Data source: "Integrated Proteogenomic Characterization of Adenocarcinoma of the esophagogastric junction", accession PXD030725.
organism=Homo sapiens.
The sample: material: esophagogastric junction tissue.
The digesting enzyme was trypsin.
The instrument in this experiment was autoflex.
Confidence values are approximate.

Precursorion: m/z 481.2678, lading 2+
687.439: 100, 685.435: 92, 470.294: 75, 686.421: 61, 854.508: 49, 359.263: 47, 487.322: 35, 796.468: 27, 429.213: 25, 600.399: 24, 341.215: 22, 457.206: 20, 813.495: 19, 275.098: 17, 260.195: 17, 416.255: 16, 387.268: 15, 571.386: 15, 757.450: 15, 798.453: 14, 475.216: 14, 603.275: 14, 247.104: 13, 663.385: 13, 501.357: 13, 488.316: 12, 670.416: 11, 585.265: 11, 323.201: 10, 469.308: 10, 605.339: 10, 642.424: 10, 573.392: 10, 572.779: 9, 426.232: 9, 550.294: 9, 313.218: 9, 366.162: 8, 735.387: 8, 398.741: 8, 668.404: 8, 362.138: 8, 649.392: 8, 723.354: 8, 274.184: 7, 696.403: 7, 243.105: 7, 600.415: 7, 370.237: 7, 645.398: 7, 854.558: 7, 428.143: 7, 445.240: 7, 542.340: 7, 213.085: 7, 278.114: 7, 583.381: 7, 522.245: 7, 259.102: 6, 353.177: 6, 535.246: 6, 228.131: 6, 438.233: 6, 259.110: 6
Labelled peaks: y2 +LK = 260.195, y3 +V = 359.263, y4 +Q = 487.322, y5 +L = 600.415, y6 +S = 687.439, b2 +[-18.0106]-EY = 275.098, b3 +S = 362.138, b4 +L = 475.216, b5 +Q = 603.275, y4-H2O = 469.308, y4-NH3 = 470.294, y5-NH3 = 583.381, y6-NH3 = 670.416, b4-H2O = 457.206, b5-H2O = 585.265, a2 = 247.104, internal LQV = 341.215
Suggested sequence: [-18.0106]-EYSLQVLK
Assignment confidence: 0.75
Not ruled out: anything else [0.25]